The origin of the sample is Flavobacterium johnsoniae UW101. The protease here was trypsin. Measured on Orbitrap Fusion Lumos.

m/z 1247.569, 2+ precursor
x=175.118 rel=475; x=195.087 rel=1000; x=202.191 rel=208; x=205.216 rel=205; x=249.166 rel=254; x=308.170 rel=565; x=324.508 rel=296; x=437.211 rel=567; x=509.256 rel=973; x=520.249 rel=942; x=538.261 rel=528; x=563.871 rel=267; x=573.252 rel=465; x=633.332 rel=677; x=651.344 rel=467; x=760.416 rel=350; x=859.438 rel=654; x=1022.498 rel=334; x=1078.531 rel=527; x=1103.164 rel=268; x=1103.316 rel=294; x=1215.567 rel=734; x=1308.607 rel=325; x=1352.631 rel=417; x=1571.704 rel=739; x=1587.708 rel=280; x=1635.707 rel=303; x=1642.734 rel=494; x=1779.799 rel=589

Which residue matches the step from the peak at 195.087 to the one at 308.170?
The gap is 113.083, which matches leucine or isoleucine (L/I), residue mass 113.084.

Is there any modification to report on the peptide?
Yes. Present: oxidation on M19.

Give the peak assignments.
y1 at 175.118; b2 at 195.087; b3 at 308.170; b4 at 437.211; y4-CH4SO at 509.256; b5-H2O at 520.249; b5 at 538.261; y4 at 573.252; b6-H2O at 633.332; b6 at 651.344; b8 at 859.438; b9 at 1022.498; y9-CH4SO at 1078.531; parent-CH4SO^2 at 1215.567; y13-CH4SO at 1571.704; y13 at 1635.707; y15-CH4SO at 1779.799

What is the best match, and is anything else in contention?
GHLETIHAYTNDQNLVDNM[+15.9949]HR, probability 98%